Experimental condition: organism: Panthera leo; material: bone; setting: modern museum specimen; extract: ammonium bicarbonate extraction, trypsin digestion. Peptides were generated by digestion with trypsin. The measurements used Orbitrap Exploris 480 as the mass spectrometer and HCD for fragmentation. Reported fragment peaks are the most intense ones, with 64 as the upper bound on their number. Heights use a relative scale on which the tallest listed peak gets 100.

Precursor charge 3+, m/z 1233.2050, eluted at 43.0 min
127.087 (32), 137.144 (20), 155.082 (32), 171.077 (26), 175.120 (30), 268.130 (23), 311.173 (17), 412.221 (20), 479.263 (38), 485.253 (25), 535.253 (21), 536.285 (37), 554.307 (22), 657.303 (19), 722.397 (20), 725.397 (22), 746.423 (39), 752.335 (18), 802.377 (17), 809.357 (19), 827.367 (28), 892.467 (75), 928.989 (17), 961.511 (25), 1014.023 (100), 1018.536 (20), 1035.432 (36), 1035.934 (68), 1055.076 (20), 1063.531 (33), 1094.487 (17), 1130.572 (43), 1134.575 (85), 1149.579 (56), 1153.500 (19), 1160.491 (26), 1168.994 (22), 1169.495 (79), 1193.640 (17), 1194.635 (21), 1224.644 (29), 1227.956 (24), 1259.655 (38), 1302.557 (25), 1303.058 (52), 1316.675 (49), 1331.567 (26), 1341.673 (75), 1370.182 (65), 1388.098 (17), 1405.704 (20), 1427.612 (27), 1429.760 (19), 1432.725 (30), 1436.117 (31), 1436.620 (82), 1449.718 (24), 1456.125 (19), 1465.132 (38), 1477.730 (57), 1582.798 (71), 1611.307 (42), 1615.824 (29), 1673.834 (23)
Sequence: GSQGSQGPAGP[Oxidation]PGPP[Oxidation]GP[Oxidation]PGP[Oxidation]P[Oxidation]GPSGGGYDFGYEGDFYR (speculative); GSQGSQGPAGPP[Oxidation]GP[Oxidation]PGP[Oxidation]PGP[Oxidation]P[Oxidation]GPSGGGYDFGYEGDFYR (speculative); GSQGSQGPAGP[Oxidation]PGP[Oxidation]PGPP[Oxidation]GP[Oxidation]P[Oxidation]GPSGGGYDFGYEGDFYR (speculative)
The fragments leave the site open.
Neutral mass: 3696.593 Da
Fragment annotation (top candidate): 175.120 [y1] | 485.253 [y3] | 657.303 [y5] | 752.335 [b9-H2O] | 809.357 [b10-H2O] | 827.367 [b10] | 1035.432 [y19 2+] | 1035.934 [y19 2+ iso1] | 1094.487 [b13] | 1153.500 [y9] | 1160.491 [y22-NH3 2+] | 1168.994 [y22 2+] | 1302.557 [y25 2+] | 1303.058 [y25 2+ iso1] | 1427.612 [y28-NH3 2+] | 1436.117 [y28 2+] | 1436.620 [y28 2+ iso1] | 1456.125 [y29-NH3 2+]